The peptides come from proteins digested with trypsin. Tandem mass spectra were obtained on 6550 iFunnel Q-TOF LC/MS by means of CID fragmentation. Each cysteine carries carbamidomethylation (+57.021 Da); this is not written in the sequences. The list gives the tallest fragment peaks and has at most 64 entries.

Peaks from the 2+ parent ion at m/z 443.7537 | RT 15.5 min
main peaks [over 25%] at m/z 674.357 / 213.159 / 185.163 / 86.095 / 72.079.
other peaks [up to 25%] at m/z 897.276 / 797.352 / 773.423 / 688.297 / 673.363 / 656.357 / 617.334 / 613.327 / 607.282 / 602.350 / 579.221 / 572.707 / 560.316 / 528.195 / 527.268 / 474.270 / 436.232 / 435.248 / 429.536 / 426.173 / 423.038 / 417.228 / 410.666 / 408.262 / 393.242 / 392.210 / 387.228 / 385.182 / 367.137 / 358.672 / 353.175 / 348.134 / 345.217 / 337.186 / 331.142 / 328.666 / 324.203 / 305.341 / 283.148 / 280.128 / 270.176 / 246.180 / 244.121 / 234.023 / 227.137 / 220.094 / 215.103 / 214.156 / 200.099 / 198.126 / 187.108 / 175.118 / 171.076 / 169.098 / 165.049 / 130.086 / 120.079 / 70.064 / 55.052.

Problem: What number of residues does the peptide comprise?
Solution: Its length is 9 residues.

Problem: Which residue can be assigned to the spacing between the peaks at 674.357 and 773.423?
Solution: Here the gap is 99.066, a match for valine (V) with its residue mass of 99.068.

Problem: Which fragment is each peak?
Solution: y1 at 175.118; y5 at 560.316; y6 at 617.334; y7 at 674.357; y8 at 773.423; b2 at 213.159; b7 at 613.327; a2 at 185.163; prec-NH3++ at 435.248; imm(V) at 72.079; imm(L/I) at 86.095

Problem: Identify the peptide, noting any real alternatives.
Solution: LVGGSQAVR
Estimated confidence: probable, 90%